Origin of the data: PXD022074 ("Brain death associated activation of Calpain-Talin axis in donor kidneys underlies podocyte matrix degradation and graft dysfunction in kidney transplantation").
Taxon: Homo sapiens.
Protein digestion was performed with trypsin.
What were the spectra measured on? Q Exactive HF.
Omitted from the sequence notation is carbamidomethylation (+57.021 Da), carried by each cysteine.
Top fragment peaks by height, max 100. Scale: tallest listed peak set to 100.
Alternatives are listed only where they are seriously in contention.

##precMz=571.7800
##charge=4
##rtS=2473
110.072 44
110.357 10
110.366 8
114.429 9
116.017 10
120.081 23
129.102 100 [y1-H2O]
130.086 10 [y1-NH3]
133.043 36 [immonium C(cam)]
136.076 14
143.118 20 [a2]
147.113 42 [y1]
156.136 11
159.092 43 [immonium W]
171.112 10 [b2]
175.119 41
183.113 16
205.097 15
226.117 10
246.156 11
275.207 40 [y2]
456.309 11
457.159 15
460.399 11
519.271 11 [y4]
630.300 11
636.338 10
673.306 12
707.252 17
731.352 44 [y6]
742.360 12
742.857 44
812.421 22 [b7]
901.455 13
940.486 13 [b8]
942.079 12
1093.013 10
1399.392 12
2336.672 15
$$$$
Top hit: IGLREENQPGWLCPDEDKK [probable, 90%]
Precursor error: -2.0 ppm
Explained intensity: 48%
Bond coverage: 7 of 18
From protein: Rho guanine nucleotide exchange factor 10-like protein (ARHGEF10L, Q9HCE6)
Organism: Homo sapiens
Precursor neutral mass: 2283.091 Da